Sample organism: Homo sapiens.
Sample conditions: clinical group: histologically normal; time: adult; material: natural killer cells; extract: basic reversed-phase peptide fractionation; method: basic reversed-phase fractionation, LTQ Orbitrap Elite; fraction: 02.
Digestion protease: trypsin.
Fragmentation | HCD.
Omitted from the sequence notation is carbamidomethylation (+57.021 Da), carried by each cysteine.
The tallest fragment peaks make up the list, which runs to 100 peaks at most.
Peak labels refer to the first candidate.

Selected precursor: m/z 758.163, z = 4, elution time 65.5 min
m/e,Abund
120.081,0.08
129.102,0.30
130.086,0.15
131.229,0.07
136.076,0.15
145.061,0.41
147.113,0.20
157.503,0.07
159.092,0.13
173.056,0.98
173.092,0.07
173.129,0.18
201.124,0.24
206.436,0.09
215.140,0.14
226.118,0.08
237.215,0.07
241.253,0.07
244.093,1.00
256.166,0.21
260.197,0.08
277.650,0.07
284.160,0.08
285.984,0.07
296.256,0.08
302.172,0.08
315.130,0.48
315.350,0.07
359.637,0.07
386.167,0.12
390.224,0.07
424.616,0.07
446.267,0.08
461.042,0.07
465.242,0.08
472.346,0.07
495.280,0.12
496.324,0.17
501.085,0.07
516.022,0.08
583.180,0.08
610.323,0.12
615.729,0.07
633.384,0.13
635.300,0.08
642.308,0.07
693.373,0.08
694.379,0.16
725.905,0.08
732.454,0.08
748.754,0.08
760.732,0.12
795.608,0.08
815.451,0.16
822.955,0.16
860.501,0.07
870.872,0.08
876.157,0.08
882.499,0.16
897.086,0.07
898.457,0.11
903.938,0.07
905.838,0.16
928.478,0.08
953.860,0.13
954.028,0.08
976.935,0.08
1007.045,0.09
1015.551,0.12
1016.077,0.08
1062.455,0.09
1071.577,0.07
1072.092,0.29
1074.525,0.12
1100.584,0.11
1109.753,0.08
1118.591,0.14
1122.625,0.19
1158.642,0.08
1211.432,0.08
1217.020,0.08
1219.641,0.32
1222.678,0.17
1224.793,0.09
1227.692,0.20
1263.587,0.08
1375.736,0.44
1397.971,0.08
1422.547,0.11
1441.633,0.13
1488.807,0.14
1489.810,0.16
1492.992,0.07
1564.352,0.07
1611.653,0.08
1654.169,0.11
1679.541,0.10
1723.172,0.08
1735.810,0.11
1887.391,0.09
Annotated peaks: 129.102 y1-18; 130.086 y1-17; 145.061 a1; 147.113 y1; 173.056 b1; 173.129 internal SL-28; 201.124 internal SL; 215.140 internal LT; 244.093 b2; 284.160 internal SLT-18; 302.172 internal SLT; 315.130 b3; 386.167 b4; 495.280 y8^2+; 496.324 y4; 610.323 y10^2+; 633.384 y5; 693.373 b13^2+; 732.454 y6; 748.754 y20^3+; 815.451 y22^3+; 822.955 y15^2+; 860.501 y7; 905.838 y25^3+; 1007.045 y18-17^2+; 1015.551 y18^2+; 1072.092 y19^2+; 1100.584 y9-18; 1118.591 y9; 1122.625 y20^2+; 1219.641 y10; 1222.678 y22^2+; 1375.736 y12; 1488.807 y13; 1489.810 y13 13C
Interpretation: [+43.0058]-EAAASLSLTLQKEGVIGVTEEQVHHIVK (99%)
Mods: carbamylation on the N-terminus
Molecular formula: C132H221N37O44
Monoisotopic mass: 3028.6193 Da
Share of listed intensity explained: 57%
Bond coverage: 19 of 27
From protein: SUN domain-containing protein 2 (SUN2, Q9UH99)
Position in protein: 506-533
Protein's organism: Homo sapiens
Order not shown by the fragments: S5-L6, S7-L8, Q11-E13, G14-V15, G17-V18, H25-V27